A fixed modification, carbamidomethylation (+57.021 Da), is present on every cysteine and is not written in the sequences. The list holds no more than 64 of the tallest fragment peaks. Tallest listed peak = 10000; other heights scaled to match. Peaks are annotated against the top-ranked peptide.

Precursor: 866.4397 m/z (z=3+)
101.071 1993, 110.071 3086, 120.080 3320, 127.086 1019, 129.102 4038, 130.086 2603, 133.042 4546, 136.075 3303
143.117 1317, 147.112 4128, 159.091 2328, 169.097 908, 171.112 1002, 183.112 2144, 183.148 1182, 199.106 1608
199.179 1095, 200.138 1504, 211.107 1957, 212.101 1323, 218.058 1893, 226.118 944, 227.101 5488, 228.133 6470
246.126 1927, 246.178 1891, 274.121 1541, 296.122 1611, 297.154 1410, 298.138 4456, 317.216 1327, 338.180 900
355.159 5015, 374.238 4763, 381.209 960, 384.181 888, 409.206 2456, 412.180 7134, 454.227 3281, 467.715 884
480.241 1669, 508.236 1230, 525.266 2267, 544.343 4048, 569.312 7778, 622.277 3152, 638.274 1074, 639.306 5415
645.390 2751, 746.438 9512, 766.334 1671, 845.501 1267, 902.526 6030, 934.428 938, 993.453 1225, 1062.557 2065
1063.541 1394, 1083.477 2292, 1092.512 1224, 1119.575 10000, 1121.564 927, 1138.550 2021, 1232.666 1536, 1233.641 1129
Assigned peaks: y1+ 147.112, y2+ 246.178, y3+ 317.216, y4+ 374.238, y6+ 544.343, y7+ 645.390, y8+ 746.438, y9+ 845.501, y10+ 902.526, y11+ 1062.557, y12+ 1119.575, y13+ 1232.666, b2+ 228.133, b4+ 454.227, b5+ 525.266, b6+ 639.306, b9+ 993.453, y1-H2O+ 129.102, y1-NH3+ 130.086, y21-H2O++ 1063.541, b2-NH3+ 211.107, b5-NH3+ 508.236, b6-NH3+ 622.277, a2+ 200.138, internal-LG-CO 143.117, internal-LG 171.112, internal-PE-CO 199.106, internal-NP 212.101, internal-GC 218.058, internal-PE 227.101, internal-CL-CO 246.126, internal-CL 274.121, internal-PEA 298.138, internal-PEQ 355.159, internal-NPEA 412.180, internal-PEANPE 638.274, imm(Q) 101.071, imm(C(cam)) 133.042
Top candidate: INPEANPEQVCLLGCGVTTGLGAVK
Assignment confidence: confident, 99%
PTMs: only the fixed ones
Formula: C110H185N31O37S2
Calculated mass: 2596.2989 Da
Mass error: -0.6 ppm
Share of listed intensity explained: 72%
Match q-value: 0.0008
Residues the ladder does not order: I1-N2, P3-E4, P7-Q9, V10-L12, G20-L21

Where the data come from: The proteins underwent trypsin digestion. MS used: Q Exactive. Note that fragments of known charge are reported as if singly charged.